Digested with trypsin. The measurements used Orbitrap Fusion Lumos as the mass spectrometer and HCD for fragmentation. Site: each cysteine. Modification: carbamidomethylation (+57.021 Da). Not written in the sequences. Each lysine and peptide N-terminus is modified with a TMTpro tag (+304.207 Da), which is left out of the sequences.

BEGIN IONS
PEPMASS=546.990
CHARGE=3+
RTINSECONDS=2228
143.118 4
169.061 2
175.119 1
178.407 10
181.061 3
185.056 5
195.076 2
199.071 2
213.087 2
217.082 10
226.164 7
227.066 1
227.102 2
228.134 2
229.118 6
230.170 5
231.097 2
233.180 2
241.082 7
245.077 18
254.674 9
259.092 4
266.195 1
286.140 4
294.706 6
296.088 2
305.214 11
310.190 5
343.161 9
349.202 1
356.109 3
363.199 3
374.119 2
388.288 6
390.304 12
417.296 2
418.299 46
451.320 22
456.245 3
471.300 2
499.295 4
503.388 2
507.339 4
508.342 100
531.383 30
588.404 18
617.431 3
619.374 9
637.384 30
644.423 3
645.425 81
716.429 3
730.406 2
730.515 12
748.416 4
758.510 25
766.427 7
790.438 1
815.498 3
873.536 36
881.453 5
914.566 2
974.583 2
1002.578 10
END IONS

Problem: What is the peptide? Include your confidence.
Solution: IIGGLDEEGK
Reliability: high, 99%

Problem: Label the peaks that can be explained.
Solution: internal DE-CO 217.082, y1^2 226.164, internal DE-H2O 227.066, internal IGG 228.134, internal LD 229.118, internal EE-CO 231.097, internal EE-H2O 241.082, internal DE 245.077, y2^2 254.674, internal EE 259.092, internal GLD 286.140, tag ion 305.214, y3-H2O^2 310.190, internal GGLD 343.161, internal DEE-H2O 356.109, internal DEE 374.119, a1 390.304, b1 418.299, y1 451.320, a2 503.388, y2 508.342, b2 531.383, b3 588.404, a4 617.431, y3-H2O 619.374, y3 637.384, b4 645.425, a5 730.515, y4-H2O 748.416, b5 758.510, y4 766.427, b6 873.536, y5 881.453, a7 974.583, b7 1002.578

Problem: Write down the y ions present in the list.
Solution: y1, y2, y3, y4 and y5.

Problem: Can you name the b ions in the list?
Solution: b1, b2, b3, b4, b5, b6 and b7.